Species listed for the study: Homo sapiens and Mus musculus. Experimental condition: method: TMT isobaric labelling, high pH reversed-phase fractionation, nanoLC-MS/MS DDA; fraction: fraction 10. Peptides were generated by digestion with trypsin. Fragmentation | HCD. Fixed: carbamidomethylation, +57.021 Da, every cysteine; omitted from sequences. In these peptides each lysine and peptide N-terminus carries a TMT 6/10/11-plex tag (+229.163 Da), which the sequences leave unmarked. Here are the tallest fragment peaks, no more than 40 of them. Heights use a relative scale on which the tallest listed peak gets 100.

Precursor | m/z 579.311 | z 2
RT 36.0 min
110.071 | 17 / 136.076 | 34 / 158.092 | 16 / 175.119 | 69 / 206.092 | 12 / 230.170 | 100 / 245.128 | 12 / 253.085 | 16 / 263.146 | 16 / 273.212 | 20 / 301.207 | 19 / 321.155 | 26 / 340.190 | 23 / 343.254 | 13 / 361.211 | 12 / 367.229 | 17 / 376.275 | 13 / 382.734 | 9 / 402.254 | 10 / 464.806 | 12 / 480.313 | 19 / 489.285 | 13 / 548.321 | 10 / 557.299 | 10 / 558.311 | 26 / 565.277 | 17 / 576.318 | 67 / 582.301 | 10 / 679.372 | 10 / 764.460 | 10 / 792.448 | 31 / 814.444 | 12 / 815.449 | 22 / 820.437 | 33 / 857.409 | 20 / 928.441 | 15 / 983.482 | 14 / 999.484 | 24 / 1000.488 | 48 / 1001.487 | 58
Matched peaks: {"136.076": "immonium Y", "158.092": "y1-NH3", "175.119": "y1", "230.170": "intact tag", "245.128": "internal PF", "273.212": "a1", "301.207": "b1", "321.155": "y2-NH3", "402.254": "b2", "489.285": "b3", "548.321": "a4", "558.311": "b4-H2O", "565.277": "y4-NH3", "576.318": "b4", "582.301": "y4", "792.448": "a6", "820.437": "b6", "857.409": "y7"}
Top candidate: ATSSPFYR
Probability correct: 99%
PTMs: only the fixed ones | Formula: C50[13C]4H81N12[15N]O15 | Source protein: Large ribosomal subunit protein uL24m (Mrpl24, Q9CQ06) | Precursor neutral mass: 1156.607 Da